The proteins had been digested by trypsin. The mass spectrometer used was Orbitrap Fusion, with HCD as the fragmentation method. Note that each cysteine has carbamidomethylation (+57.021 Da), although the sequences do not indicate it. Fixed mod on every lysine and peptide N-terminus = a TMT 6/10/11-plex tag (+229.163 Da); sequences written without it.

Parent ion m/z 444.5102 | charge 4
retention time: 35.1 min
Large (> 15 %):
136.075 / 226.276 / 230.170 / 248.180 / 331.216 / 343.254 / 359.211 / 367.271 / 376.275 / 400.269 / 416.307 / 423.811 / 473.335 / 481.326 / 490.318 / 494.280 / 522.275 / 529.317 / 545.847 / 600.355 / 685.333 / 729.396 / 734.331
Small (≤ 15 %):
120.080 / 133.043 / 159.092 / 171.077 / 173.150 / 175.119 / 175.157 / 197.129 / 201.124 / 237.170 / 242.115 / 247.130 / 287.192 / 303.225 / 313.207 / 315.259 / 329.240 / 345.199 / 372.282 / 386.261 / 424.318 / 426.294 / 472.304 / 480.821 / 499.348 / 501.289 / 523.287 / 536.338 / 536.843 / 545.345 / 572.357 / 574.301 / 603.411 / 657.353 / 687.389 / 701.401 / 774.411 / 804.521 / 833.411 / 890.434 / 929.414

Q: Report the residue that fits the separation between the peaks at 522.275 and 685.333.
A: The distance between the peaks is 163.058, which fits the residue mass of tyrosine (Y), 163.063.

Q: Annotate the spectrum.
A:
* 136.075 = Imm-Y
* 331.216 = a1
* 230.170 = whole tag
* 376.275 = y1
* 359.211 = b1
* 522.275 = b2
* 481.326 = y4^2
* 367.271 = y2^2
* 423.811 = y3^2
* 545.847 = y5^2
* 494.280 = a2
* 685.333 = b3
* 536.843 = y5-18^2
* 657.353 = a3
* 929.414 = b5

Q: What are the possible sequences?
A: EYYEDIKK
Reliability: confident